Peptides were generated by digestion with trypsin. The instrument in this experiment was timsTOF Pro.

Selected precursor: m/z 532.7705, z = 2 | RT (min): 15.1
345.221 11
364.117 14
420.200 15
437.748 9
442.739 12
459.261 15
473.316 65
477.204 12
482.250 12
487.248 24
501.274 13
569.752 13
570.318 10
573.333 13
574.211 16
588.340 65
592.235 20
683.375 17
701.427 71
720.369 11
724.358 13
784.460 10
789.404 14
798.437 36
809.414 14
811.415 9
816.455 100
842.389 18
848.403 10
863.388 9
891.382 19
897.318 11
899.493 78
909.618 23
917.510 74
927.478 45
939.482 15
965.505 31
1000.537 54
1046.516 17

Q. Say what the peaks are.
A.
473.316 → y(4)
588.340 → y(5) +D
701.427 → y(6) +L
816.455 → y(7) +D
917.510 → y(8) +T
459.261 → y(8)²⁺
364.117 → b(3) +M[+15.9949]TD
477.204 → b(4) +L
592.235 → b(5) +D
798.437 → y(7)-H2O
899.493 → y(8)-H2O
574.211 → b(5)-H2O

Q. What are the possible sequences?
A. M[+15.9949]TDLDLRGK, almost certain, 99%

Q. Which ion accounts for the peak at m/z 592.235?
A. Peak at m/z 592.235, assigned b(5): the first 5 residues (MTDLD), charge 1+.

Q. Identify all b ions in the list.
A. b3, b4 and b5.

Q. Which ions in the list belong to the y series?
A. y4, y5, y6, y7 and y8.